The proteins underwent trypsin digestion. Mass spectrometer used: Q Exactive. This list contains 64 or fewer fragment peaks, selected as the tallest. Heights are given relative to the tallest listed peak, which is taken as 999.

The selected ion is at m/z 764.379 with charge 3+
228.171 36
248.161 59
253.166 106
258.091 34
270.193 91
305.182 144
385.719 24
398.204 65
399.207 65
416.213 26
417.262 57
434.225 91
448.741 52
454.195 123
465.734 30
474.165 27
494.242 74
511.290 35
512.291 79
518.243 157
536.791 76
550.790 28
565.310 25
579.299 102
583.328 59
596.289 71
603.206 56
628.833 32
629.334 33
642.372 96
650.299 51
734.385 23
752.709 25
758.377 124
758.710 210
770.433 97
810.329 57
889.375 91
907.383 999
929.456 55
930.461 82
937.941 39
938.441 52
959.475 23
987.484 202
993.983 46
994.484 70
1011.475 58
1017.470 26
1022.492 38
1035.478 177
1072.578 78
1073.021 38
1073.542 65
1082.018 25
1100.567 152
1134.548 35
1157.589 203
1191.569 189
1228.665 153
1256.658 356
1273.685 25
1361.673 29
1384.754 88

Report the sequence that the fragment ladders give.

Precursor (3+) at m/z 764.379: neutral mass 2290.115 Da.

y-ion series, C-terminus onward, starting at 19.018 (water plus a proton):
y2 248.161: +229.143 = a gap, perhaps K + T
y3 305.182: +57.021 = G
y4 434.225: +129.043 = E
y6 650.299: +216.074 = a gap, perhaps D + T, or E + S
y7 810.329: +160.030 = C(+57.02)
y8 907.383: +97.054 = P
y9 1035.478: +128.095 = K
y10 1134.548: +99.070 = V
y11 1191.569: +57.021 = G
y13 1361.673: +170.104 = a gap, perhaps A + V, or G + L/I
Step from the last y ion to MH+: 929.45 = residues not identified by this step

Here is the b series, read from the N-terminus and starting from a proton (1.007):
b2 270.193: +269.186 = a gap, perhaps L/I + R
b3 417.262: +147.069 = F
b5 642.372: +225.110 = a gap, perhaps P + Q
b6 770.433: +128.061 = Q
b7 930.461: +160.028 = C(+57.02)
b8 987.484: +57.023 = G
b9 1100.567: +113.083 = L/I
b10 1157.589: +57.022 = G
b11 1256.658: +99.069 = V
b12 1384.754: +128.096 = K

These steps get as far as <269.186>F<225.110>QC[+57.0215]GLGVKPC[+57.0215]<216.074>EG<229.143>, leaving the gaps open. I and L are not distinguished.

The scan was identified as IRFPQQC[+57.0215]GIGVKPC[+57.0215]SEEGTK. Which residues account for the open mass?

269.186 = IR (calculated 269.185)
225.110 = PQ (calculated 225.111)
216.074 = SE (calculated 216.075)
229.143 = TK (calculated 229.143)
The whole peptide comes to 2290.120 Da, against 2290.115 measured.

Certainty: 99%
Identified fragments: 248.161 is y2, 305.182 is y3, 434.225 is y4, 650.299 is y6, 810.329 is y7, 907.383 is y8, 454.195 is y8(2+), 1035.478 is y9, 518.243 is y9(2+), 1134.548 is y10, 1191.569 is y11, 596.289 is y11(2+), 1361.673 is y13, 937.941 is y17(2+), 1011.475 is y18(2+), 270.193 is b2, 417.262 is b3, 642.372 is b5, 770.433 is b6, 385.719 is b6(2+), 930.461 is b7, 465.734 is b7(2+), 987.484 is b8, 494.242 is b8(2+), 1100.567 is b9, 550.790 is b9(2+), 1157.589 is b10, 579.299 is b10(2+), 1256.658 is b11, 628.833 is b11(2+), 1384.754 is b12, 929.456 is b16(2+), 993.983 is b17(2+), 1022.492 is b18(2+), 1073.021 is b19(2+), 416.213 is y4-H2O, 889.375 is y8-H2O, 1017.470 is y9-H2O, 253.166 is b2-NH3, 959.475 is a8, 1072.578 is a9, 1228.665 is a11, 758.377 is p-H2O(3+), 758.710 is p-NH3(3+), 228.171 is internal VK, 258.091 is internal PC[+57.0215], 474.165 is internal PC[+57.0215]SE, 603.206 is internal PC[+57.0215]SEE, 629.334 is b11(2+) iso1, 938.441 is y17(2+) iso1, 994.484 is b17(2+) iso1